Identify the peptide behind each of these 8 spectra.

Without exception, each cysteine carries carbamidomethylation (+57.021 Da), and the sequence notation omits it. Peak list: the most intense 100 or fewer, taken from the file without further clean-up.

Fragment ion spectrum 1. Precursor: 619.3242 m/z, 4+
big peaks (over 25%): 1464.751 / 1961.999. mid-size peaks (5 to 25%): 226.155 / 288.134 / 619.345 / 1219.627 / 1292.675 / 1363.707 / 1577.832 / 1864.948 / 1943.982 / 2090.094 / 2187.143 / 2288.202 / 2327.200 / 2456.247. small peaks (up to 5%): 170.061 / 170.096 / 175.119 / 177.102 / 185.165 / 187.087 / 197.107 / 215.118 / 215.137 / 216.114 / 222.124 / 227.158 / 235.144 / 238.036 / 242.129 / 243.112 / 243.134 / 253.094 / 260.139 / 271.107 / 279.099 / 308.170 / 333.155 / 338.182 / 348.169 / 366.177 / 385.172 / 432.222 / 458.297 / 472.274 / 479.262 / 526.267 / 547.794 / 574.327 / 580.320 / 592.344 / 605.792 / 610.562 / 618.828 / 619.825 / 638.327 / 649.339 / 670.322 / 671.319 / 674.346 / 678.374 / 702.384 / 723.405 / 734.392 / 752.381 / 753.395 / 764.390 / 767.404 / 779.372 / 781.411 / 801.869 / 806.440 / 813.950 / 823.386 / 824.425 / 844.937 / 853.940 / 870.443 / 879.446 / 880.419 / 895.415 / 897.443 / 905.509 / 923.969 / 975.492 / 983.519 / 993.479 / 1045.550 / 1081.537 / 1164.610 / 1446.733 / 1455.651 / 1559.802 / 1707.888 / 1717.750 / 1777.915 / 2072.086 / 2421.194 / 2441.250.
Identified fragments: 175.12 -> y1, 338.18 -> y2, 580.32 -> y4, 895.42 -> y7, 526.27 -> y8^2+, 1164.61 -> y9, 1292.68 -> y10, 1363.71 -> y11, 1464.75 -> y12, 1577.83 -> y13, 853.94 -> y14^2+, 1777.92 -> y15, 1864.95 -> y16, 1962.00 -> y17, 2090.09 -> y18, 1045.55 -> y18^2+, 2187.14 -> y19, 2288.20 -> y20, 288.13 -> b2, 897.44 -> b8, 638.33 -> y10-17^2+, 1446.73 -> y12-18, 844.94 -> y14-18^2+, 923.97 -> y16-18^2+, 1943.98 -> y17-18, 2072.09 -> y18-18, 880.42 -> b8-17, 260.14 -> a2, 215.14 -> int LT, 226.16 -> int PK, 243.13 -> int EL, 385.17 -> int PSAE, 227.16 -> int PK 13C
Likeliest peptide: WTPKPSAELTAQLRDEANKYR 0.99

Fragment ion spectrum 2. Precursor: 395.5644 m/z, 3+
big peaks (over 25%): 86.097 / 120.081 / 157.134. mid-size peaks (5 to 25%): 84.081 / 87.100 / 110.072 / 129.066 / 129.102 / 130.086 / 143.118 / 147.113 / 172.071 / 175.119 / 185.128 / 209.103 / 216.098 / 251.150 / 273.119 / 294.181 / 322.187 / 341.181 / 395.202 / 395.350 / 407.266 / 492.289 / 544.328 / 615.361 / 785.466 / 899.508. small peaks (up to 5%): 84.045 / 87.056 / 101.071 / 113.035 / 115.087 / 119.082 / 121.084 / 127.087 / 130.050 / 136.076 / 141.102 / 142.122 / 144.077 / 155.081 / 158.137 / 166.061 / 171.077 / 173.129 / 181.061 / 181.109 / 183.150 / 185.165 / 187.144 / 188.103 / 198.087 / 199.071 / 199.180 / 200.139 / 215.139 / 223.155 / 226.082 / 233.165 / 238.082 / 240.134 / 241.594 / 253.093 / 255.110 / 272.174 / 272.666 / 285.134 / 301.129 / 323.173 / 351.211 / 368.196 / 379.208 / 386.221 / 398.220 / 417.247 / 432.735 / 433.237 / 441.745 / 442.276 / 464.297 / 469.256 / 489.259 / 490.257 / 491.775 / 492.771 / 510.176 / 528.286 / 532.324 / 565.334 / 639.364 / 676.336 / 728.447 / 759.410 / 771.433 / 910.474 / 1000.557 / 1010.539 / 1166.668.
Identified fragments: 147.11 -> y1, 294.18 -> y2, 407.27 -> y3, 544.33 -> y4, 272.67 -> y4^2+, 615.36 -> y5, 728.45 -> y6, 785.47 -> y7, 899.51 -> y8, 1000.56 -> y9, 185.13 -> b2, 129.10 -> y1-18, 130.09 -> y1-17, 441.75 -> y8-17^2+, 491.78 -> y9-18^2+, 157.13 -> a2, 144.08 -> int NG-28, 172.07 -> int NG, 181.11 -> int AH-28, 187.14 -> int LT-28, 188.10 -> int TN-28, 198.09 -> int TN-18, 209.10 -> int AH, 215.14 -> int LT, 216.10 -> int TN, 223.16 -> int HL-28, 251.15 -> int HL, 255.11 -> int TNG-18, 273.12 -> int TNG, 322.19 -> int IAH, 379.21 -> int GIAH, 398.22 -> int HLF, 469.26 -> int AHLF, 84.08 -> immonium K-17, 86.10 -> immonium L/I, 87.06 -> immonium N, 110.07 -> immonium H, 120.08 -> immonium F, 87.10 -> immonium L/I 13C, 121.08 -> immonium F 13C, 158.14 -> a2 13C
Likeliest peptide: ALTNGIAHLFK 0.99

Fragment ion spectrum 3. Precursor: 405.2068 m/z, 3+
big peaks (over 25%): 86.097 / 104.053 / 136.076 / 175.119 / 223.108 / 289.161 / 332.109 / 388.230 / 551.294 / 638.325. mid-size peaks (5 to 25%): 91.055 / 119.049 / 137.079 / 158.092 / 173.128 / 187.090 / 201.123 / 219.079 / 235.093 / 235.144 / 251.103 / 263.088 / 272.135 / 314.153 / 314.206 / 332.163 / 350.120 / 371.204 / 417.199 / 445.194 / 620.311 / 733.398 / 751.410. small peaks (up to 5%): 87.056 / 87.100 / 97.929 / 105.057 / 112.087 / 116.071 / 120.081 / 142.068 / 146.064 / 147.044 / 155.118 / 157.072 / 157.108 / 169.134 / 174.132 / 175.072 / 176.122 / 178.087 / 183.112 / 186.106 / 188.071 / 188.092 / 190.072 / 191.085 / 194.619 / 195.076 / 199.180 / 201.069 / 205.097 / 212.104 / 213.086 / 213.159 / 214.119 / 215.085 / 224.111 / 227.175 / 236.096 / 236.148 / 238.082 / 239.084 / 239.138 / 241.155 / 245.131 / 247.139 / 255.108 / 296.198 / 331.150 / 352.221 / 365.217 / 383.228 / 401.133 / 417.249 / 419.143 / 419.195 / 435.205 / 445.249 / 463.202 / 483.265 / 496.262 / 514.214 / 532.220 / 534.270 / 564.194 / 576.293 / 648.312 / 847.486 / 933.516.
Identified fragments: 175.12 -> y1, 289.16 -> y2, 388.23 -> y3, 194.62 -> y3^2+, 551.29 -> y4, 638.33 -> y5, 751.41 -> y6, 263.09 -> b2, 350.12 -> b3, 463.20 -> b4, 576.29 -> b5, 157.11 -> y1-18, 158.09 -> y1-17, 272.14 -> y2-17, 371.20 -> y3-17, 186.11 -> y3-17^2+, 534.27 -> y4-17, 620.31 -> y5-18, 733.40 -> y6-18, 933.52 -> y8-18, 332.11 -> b3-18, 445.19 -> b4-18, 235.09 -> a2, 173.13 -> int SL-28, 183.11 -> int SL-18, 191.09 -> int MS-28, 199.18 -> int LL-28, 201.07 -> int MS-18, 201.12 -> int SL, 214.12 -> int VN, 219.08 -> int MS, 223.11 -> int SY-28, 227.18 -> int LL, 251.10 -> int SY, 296.20 -> int SLL-18, 314.15 -> int MSL-18, 314.21 -> int SLL, 332.16 -> int MSL, 445.25 -> int MSLL, 86.10 -> immonium L/I, 87.06 -> immonium N, 104.05 -> immonium M, 112.09 -> immonium R-17, 136.08 -> immonium Y, 87.10 -> immonium L/I 13C, 105.06 -> immonium M 13C, 137.08 -> immonium Y 13C, 174.13 -> int SL-28 13C, 176.12 -> y1 13C, 224.11 -> int SY-28 13C, 236.10 -> a2 13C
Likeliest peptide: MMSLLSYVNR 0.99

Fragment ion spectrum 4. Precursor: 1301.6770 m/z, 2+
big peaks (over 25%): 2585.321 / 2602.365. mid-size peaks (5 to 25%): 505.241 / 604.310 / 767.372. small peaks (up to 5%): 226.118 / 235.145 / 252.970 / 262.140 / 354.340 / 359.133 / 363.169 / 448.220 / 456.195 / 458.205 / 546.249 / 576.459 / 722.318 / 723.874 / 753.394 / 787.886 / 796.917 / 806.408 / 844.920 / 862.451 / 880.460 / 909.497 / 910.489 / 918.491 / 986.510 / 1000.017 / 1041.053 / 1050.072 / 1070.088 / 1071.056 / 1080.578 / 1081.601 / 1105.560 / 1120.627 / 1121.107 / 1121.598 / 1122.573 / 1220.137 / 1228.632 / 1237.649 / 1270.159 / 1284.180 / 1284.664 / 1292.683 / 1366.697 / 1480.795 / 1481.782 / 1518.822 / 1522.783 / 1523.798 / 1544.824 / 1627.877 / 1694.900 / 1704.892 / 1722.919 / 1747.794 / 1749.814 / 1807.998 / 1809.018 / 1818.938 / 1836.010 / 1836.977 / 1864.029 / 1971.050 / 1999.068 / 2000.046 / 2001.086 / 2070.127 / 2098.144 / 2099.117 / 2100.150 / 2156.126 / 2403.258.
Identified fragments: 262.14 -> y2, 448.22 -> y3, 505.24 -> y4, 604.31 -> y5, 767.37 -> y6, 880.46 -> y7, 1080.58 -> y9, 1480.80 -> y13, 1864.03 -> y17, 1070.09 -> y19^2+, 2403.26 -> y21, 1237.65 -> y22^2+, 363.17 -> b3, 1122.57 -> b10, 1366.70 -> b12, 1522.78 -> b14, 1722.92 -> b16, 1836.01 -> b17, 918.49 -> b17^2+, 1999.07 -> b18, 1000.02 -> b18^2+, 2098.14 -> b19, 1228.63 -> b22^2+, 862.45 -> y7-18, 722.32 -> b6-17, 1105.56 -> b10-17, 753.39 -> b14-17^2+, 1704.89 -> b16-18, 1818.94 -> b17-17, 909.50 -> b17-18^2+, 1041.05 -> b19-17^2+, 1220.14 -> b22-17^2+, 1694.90 -> a16, 1808.00 -> a17, 1971.05 -> a18, 2070.13 -> a19, 1292.68 -> parent-18^2+, 2602.37 -> parent, 359.13 -> int GWD, 458.21 -> int VGWD, 1523.80 -> b14 13C
Likeliest peptide: QAYTQFGGLRPFGVSILYVGWDK 0.90

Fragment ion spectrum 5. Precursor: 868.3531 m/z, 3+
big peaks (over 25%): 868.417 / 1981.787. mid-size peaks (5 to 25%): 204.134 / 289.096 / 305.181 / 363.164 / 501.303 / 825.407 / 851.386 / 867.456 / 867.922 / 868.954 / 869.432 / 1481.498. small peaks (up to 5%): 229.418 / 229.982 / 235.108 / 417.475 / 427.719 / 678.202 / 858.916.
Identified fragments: 204.13 -> y2, 305.18 -> y3, 501.30 -> y5, 1981.79 -> y17, 235.11 -> b2, 363.16 -> b3, 289.10 -> int QC
Likeliest peptide: YAQCVPCQCYGHSDTCDPVTGK 0.90

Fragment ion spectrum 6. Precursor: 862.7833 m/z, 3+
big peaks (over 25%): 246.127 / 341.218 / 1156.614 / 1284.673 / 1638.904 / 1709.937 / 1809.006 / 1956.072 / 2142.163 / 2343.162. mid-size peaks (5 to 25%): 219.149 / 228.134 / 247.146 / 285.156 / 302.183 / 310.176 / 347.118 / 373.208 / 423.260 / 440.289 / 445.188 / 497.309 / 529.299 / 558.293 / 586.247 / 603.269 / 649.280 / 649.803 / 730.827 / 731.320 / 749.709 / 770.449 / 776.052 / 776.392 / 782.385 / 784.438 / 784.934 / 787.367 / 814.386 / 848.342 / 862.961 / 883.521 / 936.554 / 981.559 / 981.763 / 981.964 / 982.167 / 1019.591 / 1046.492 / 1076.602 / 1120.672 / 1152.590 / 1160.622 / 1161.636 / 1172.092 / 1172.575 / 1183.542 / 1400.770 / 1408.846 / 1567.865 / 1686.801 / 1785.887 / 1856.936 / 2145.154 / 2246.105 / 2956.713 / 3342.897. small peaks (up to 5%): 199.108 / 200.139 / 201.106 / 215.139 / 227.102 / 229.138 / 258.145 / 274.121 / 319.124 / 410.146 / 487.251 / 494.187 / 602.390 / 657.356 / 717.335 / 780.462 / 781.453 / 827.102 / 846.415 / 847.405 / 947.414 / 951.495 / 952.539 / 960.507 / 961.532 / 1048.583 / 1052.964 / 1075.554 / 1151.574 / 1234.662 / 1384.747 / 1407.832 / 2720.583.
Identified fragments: 310.18 -> y2, 423.26 -> y3, 780.46 -> y6, 1407.83 -> y12, 1567.87 -> y13, 784.44 -> y13^2+, 1638.90 -> y14, 1709.94 -> y15, 1809.01 -> y16, 1956.07 -> y17, 2142.16 -> y18, 285.16 -> b3, 445.19 -> b4, 494.19 -> int CWF, 784.93 -> y13^2+ 13C, 1408.85 -> y12 13C
Likeliest peptide: LGNCWFVAACSSLALRPFLLYK 0.98

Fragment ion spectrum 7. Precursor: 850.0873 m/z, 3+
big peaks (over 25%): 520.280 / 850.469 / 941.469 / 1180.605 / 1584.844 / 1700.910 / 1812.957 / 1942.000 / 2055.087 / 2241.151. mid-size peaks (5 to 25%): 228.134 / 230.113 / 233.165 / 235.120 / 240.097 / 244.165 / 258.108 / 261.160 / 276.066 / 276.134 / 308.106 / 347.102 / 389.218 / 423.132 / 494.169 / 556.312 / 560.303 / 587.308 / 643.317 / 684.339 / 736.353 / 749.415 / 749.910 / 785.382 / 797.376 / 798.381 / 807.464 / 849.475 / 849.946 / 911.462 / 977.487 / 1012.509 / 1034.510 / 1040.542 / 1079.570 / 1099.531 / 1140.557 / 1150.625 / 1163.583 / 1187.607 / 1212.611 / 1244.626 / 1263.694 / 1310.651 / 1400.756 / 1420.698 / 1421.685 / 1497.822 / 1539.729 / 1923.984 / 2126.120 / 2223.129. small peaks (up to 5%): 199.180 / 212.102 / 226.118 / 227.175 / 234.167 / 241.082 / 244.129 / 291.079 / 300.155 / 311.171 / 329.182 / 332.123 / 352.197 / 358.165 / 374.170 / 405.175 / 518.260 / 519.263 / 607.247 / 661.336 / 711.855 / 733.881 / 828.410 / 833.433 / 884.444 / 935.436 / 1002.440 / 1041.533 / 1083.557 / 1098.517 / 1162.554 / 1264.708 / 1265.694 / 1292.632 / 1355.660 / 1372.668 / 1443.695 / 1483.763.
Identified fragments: 560.30 -> y5, 1079.57 -> y9, 1150.63 -> y10, 1263.69 -> y11, 1400.76 -> y12, 1497.82 -> y13, 749.42 -> y13^2+, 1584.84 -> y14, 1812.96 -> y16, 1942.00 -> y17, 2055.09 -> y18, 2126.12 -> y19, 2241.15 -> y20, 308.11 -> b2, 423.13 -> b3, 494.17 -> b4, 607.25 -> b5, 1923.98 -> y17-18, 2223.13 -> y20-18, 1034.51 -> b18-18^2+, 300.16 -> int DAL, 347.10 -> int CDA, 749.91 -> y13^2+ 13C
Likeliest peptide: FCDALEDISPHLASYLRPSQTK 0.99

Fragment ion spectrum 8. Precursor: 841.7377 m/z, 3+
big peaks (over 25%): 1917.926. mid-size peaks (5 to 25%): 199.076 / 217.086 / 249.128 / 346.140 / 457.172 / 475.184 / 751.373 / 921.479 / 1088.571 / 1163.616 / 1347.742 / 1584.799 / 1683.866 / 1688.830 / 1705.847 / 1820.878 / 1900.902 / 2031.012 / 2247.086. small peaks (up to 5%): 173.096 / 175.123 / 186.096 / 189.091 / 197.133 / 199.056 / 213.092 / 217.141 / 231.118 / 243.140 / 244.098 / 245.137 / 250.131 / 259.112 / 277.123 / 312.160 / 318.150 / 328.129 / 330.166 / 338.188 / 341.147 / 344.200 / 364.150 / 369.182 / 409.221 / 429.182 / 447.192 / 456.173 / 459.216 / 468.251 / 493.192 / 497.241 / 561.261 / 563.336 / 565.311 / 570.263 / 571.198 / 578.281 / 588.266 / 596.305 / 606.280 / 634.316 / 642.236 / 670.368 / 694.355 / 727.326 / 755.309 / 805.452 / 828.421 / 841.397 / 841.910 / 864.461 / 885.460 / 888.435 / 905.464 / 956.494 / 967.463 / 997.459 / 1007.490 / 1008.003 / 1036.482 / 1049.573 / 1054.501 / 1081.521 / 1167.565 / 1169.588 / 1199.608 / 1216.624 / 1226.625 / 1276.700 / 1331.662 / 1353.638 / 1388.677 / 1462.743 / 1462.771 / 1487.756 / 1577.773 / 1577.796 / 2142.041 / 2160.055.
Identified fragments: 409.22 -> y3, 565.31 -> y5, 694.36 -> y6, 751.37 -> y7, 864.46 -> y8, 921.48 -> y9, 1049.57 -> y10, 1163.62 -> y11, 1276.70 -> y12, 1347.74 -> y13, 1462.77 -> y14, 1577.80 -> y15, 1705.85 -> y16, 1820.88 -> y17, 1917.93 -> y18, 2031.01 -> y19, 2160.06 -> y20, 2247.09 -> y21, 364.15 -> b3, 493.19 -> b4, 606.28 -> b5, 1688.83 -> y16-17, 1900.90 -> y18-17, 1007.49 -> y19-17^2+, 2142.04 -> y20-18, 346.14 -> b3-18, 475.18 -> b4-18, 588.27 -> b5-18, 578.28 -> a5, 330.17 -> int SEL, 341.15 -> int PDQ, 456.17 -> int PDQD, 571.20 -> int PDQDD, 642.24 -> int PDQDDA
Likeliest peptide: EFSELPDQDDALNKGIGEGVAYR 0.99

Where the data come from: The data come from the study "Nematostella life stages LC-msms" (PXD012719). The biological material was derived from Nematostella vectensis. Protease: trypsin. The mass spectrometer used for acquisition was Q Exactive. Processing: isotope clusters collapsed and converted to charge 1; other peaks left as measured.